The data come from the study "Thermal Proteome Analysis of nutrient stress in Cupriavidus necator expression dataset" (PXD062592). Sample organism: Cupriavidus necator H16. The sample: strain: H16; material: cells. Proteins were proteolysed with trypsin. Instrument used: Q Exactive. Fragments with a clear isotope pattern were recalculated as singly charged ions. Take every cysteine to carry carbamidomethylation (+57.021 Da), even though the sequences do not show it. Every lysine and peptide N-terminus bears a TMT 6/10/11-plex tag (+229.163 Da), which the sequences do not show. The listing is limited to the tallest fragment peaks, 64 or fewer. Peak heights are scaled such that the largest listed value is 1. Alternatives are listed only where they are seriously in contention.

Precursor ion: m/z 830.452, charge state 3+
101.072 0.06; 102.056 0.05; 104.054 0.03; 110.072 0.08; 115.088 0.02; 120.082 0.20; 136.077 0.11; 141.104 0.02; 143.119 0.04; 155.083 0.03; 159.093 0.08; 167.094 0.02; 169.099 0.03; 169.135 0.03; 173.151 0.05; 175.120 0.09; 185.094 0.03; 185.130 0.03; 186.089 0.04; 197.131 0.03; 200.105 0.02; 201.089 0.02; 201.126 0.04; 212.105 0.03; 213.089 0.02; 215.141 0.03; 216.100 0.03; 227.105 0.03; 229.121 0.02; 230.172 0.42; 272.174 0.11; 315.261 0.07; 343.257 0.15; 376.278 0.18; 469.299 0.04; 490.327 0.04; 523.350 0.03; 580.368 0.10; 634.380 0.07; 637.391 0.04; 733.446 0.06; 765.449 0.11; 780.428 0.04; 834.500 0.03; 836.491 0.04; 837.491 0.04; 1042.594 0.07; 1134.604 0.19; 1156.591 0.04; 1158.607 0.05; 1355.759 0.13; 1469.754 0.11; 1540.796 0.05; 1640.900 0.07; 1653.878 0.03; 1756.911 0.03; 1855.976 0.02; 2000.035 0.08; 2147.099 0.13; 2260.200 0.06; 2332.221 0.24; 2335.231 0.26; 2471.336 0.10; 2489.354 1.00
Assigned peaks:
ion	m/z
y1+	376.28
y2+	523.35
y3+	580.37
y5+	765.45
y6+	836.49
y11+	1355.76
y15+	1756.91
y16+	1855.98
y18+	2000.04
y19+	2147.10
b1+	343.26
b2+	490.33
b4+	634.38
b5+	733.45
b6+	834.50
b9+	1134.60
b12+	1469.75
b13+	1540.80
b14+	1653.88
a1+	315.26
precursor+	2489.35
imm(Q)	101.07
imm(F)	120.08
whole tag	230.17
Sequence: LFGSVTNADIAEALAGQGFK plus a sodium ion in place of a proton (+21.982 Da), site not determined (highly likely, 90%)
Protein: Large ribosomal subunit protein bL9 (rplI, Q0K9E8)
Protein positions: 89-108
Taxon: Cupriavidus necator